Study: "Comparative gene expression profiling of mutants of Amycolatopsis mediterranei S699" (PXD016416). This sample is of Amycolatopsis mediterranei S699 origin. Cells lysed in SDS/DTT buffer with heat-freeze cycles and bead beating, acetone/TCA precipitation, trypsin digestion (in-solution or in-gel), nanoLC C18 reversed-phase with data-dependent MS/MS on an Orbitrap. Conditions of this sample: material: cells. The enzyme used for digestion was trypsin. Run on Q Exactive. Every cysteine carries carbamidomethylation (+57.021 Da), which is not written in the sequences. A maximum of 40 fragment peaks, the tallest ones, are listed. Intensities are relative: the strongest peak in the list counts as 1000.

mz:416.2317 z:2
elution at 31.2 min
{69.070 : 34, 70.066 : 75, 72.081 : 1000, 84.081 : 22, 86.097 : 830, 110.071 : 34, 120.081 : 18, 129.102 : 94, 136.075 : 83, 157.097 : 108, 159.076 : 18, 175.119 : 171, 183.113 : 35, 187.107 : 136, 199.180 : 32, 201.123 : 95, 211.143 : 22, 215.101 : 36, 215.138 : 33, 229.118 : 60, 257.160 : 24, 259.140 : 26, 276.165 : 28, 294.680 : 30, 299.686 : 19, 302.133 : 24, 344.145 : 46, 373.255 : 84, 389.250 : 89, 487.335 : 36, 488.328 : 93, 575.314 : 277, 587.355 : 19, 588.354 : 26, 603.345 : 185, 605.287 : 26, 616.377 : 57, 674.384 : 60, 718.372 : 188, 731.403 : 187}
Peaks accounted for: [(175.119, "y1 +R"), (276.165, "y2 +T"), (389.250, "y3 +L"), (603.345, "y5 +DV"), (718.372, "y6 +D"), (229.118, "b2 +ID"), (344.145, "b3 +D"), (259.140, "y2-NH3"), (201.123, "a2"), (187.107, "int DV-CO"), (215.101, "int DV"), (215.138, "int LT"), (72.081, "immonium V"), (86.097, "immonium L/I")]
Candidate: IDDVLTR
Match confidence: 0.99
Modified residues: none; Chemical formula: C35H62N10O13; Explained intensity: 66%; Protein's organism: Amycolatopsis mediterranei; Neutral mass: 830.449 Da; Order not shown by the fragments: none